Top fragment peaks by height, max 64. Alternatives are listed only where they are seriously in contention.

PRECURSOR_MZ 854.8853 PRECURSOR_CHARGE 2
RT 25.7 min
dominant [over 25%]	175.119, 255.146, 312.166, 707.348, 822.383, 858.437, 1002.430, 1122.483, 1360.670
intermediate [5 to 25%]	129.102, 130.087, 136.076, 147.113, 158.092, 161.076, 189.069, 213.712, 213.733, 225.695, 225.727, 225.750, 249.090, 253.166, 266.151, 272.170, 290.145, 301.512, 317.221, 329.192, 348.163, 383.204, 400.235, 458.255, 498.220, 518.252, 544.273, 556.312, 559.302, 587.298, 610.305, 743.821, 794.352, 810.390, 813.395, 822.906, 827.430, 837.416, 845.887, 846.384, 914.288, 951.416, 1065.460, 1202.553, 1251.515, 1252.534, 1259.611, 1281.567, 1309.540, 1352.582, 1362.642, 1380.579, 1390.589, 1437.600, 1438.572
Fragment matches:
175.119	y1 +R
272.170	y2 +P
329.192	y3 +G
400.235	y4 +A
707.348	y7 +SGY
822.383	y8 +D
951.416	y9 +E
1065.460	y10 +N
1122.483	y11 +G
1251.515	y12 +E
189.069	b2 +GM
458.255	b4 +IR
587.298	b5 +E
1002.430	b9
1309.540	b12 +SGY
1380.579	b13 +A
1437.600	b14 +G
158.092	y1-NH3
255.146	y2-NH3
312.166	y3-NH3
383.204	y4-NH3
1390.589	y13-NH3
161.076	a2
559.302	a5
845.887	precursor-H2O²⁺
846.384	precursor-NH3²⁺
136.076	Imm-Y
Leading candidate: GMIREGNEDSGYAGPR
Match confidence: 90%
Mods: none
Formula: C69H109N23O26S
Explained intensity: 61%
Bond coverage: 11 of 15
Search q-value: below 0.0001
Source protein: Stp1/IreP family PP2C-type Ser/Thr phosphatase (OGH68_18780, A0ABY6I8K0)
Organism: Streptomyces peucetius
Observed mass: 1707.756 Da
Order not fixed by the main ion series: G1-M2, I3-R4, S10-Y12

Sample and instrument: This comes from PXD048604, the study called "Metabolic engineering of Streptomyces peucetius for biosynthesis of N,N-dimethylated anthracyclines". This one is from Streptomyces peucetius subsp. caesius. The enzyme used for digestion was trypsin. These are HCD spectra acquired on Q Exactive HF.